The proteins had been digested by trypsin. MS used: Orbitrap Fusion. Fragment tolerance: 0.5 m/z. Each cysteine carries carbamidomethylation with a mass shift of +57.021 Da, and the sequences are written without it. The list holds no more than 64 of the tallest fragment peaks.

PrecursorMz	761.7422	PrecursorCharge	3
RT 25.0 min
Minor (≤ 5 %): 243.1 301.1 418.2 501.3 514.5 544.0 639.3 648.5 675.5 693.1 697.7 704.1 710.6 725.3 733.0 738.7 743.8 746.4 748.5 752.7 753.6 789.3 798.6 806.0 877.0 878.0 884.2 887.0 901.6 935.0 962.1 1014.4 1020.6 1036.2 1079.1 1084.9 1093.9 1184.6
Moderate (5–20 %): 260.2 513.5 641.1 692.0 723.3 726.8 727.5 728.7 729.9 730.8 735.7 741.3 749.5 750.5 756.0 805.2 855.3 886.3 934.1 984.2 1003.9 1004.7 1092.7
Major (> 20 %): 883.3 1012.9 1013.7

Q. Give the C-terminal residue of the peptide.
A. K = lysine.

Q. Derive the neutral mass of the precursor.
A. 2282.205 Da. Working: subtract the proton mass 1.00728 from the m/z, then multiply by 3.

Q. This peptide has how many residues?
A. Length: 22 residues.

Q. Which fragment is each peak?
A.
ion	m/z
y4	513.5
y13^2	692.0
y14^2	748.5
y15^2	805.2
y17^2	883.3
y19^2	984.2
y20^2	1012.9
y21^2	1092.7
y21^3	728.7
b2	260.2
b9	901.6
b15^2	749.5
b18^2	886.3
b5-H2O	501.3
y20-H2O^2 or y20-NH3^2	1003.9
parent-H2O^3	756.0
y4 M+1	514.5

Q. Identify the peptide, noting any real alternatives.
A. VCGTTGVILSAHTSLGTDPIRK
Confidence: 0.99
Runners-up: -

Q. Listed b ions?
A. b2, b9, b15 and b18.